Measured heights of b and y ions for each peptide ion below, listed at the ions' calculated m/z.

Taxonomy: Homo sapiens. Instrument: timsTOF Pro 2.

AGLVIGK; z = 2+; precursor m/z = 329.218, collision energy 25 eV
204.134 <43.2> y2
317.218 <85.9> y3
416.287 <64.8> y4
529.371 <27.6> y5
586.392 <100.0> y6

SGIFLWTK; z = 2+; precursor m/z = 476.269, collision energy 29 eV
248.160 <100.0> y2
434.240 <84.4> y3
547.324 <40.2> y4
694.392 <46.7> y5
805.424 <90.2> b7
807.476 <39.4> y6
864.498 <59.8> y7

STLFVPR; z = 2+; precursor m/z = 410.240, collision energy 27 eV
272.172 <24.1> y2
371.240 <23.4> y3
518.309 <100.0> y4
631.393 <50.8> y5
732.440 <16.3> y6

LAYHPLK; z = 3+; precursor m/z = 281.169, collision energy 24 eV
260.197 <80.3> y2
348.192 <46.5> b3
348.197 <51.4> b6++
357.250 <100.0> y3
494.309 <7.0> y4
582.303 <45.1> b5
657.372 <70.4> y5

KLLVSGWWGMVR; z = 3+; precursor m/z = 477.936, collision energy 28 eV
355.270 <20.4> b3
405.228 <81.7> y3
454.339 <18.3> b4
462.249 <66.6> y4
541.371 <11.3> b5
598.392 <33.8> b6
648.329 <100.0> y5
784.472 <33.1> b7
834.408 <28.2> y6
891.429 <28.2> y7
970.551 <29.2> b8
978.461 <17.6> y8
1027.572 <13.4> b9
1190.614 <10.9> y10

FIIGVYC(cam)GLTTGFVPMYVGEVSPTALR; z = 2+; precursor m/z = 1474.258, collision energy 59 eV
261.160 <6.5> b2
431.265 <81.2> b4
530.334 <47.8> b5
557.341 <59.4> y5
644.373 <100.0> y6
693.397 <29.0> b6
743.441 <54.3> y7
853.428 <36.2> b7
872.484 <31.9> y8
910.449 <37.0> b8
929.505 <97.8> y9
1023.533 <37.0> b9
1028.573 <94.2> y10
1124.581 <65.2> b10
1191.637 <38.4> y11
1225.629 <63.0> b11
1282.650 <31.2> b12
1419.730 <47.8> y13
1429.718 <52.2> b13
1518.798 <27.5> y14
1528.787 <32.6> b14

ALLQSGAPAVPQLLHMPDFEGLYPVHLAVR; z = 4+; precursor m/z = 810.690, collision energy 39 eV
298.213 <33.6> b3
345.224 <11.3> y3
396.248 <59.0> y7++
426.271 <19.9> b4
458.309 <44.6> y4
477.780 <31.8> y8++
513.303 <16.8> b5
534.322 <29.1> y9++
562.832 <19.2> y10++
570.325 <11.3> b6
595.367 <17.8> y5
641.362 <41.2> b7
694.436 <21.8> y6
700.888 <31.2> y12++
791.489 <100.0> y7
806.928 <29.1> y14++
809.452 <16.0> b9
872.448 <13.9> y15++
908.520 <10.8> b10
940.977 <29.1> y16++
954.552 <50.6> y8
994.027 <2.4> b19++
997.519 <21.3> y17++
1054.062 <19.4> y18++
1058.548 <27.6> b20++
1067.636 <16.3> y9
1118.091 <24.7> y19++
1124.657 <19.4> y10
1166.617 <44.6> y20++
1216.151 <29.9> y21++
1225.133 <20.5> b23++
1253.700 <22.0> y11
1300.196 <25.5> y23++
1400.769 <8.7> y12

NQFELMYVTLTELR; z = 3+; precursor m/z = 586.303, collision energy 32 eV
288.203 <69.2> y2
417.246 <76.2> y3
518.293 <44.8> y4
732.425 <48.2> y6
831.493 <100.0> y7
994.557 <42.0> y8

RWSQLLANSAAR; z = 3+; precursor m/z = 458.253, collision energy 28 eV
317.193 <100.0> y3
404.225 <50.6> y4
430.220 <58.9> b3
518.268 <48.0> y5
558.278 <90.5> b4
589.305 <32.5> y6
671.362 <44.2> b5
702.389 <31.2> y7
784.446 <3.9> b6
815.473 <7.8> y8
855.484 <30.3> b7

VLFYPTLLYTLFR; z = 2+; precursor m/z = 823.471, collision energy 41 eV
213.160 <63.5> b2
322.187 <35.4> y2
360.228 <65.6> b3
435.271 <42.3> y3
523.292 <13.8> b4
536.319 <54.0> y4
620.344 <34.9> b5
699.382 <38.1> y5
721.392 <43.9> b6
812.466 <28.1> y6
834.476 <43.4> b7
925.551 <33.9> y7
947.560 <27.5> b8
1026.598 <52.4> y8
1110.623 <12.7> b9
1123.651 <100.0> y9
1211.671 <23.3> b10
1286.714 <44.4> y10
1433.783 <24.3> y11

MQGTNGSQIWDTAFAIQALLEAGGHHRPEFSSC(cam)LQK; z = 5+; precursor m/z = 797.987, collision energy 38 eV
260.106 <63.3> b2
418.175 <50.9> b4
532.218 <60.9> b5
589.240 <38.5> b6
626.311 <42.0> y10++
635.318 <32.0> y5
676.272 <57.4> b7
694.841 <27.2> y11++
791.881 <52.1> y13++
804.331 <65.7> b8
820.392 <47.9> y14++
855.910 <100.0> y15++
869.419 <34.9> y7
917.415 <41.4> b9
920.431 <69.2> y16++
976.973 <39.1> y17++
998.461 <32.0> y8
1033.516 <69.2> y18++
1069.034 <37.3> y19++
1103.494 <39.1> b10
1133.063 <33.7> y20++
1189.605 <87.0> y21++
1218.521 <44.4> b11
1225.124 <30.2> y22++
1298.658 <30.2> y23++
1299.624 <69.8> b25++
1390.606 <30.2> b13
1535.254 <5.3> y27++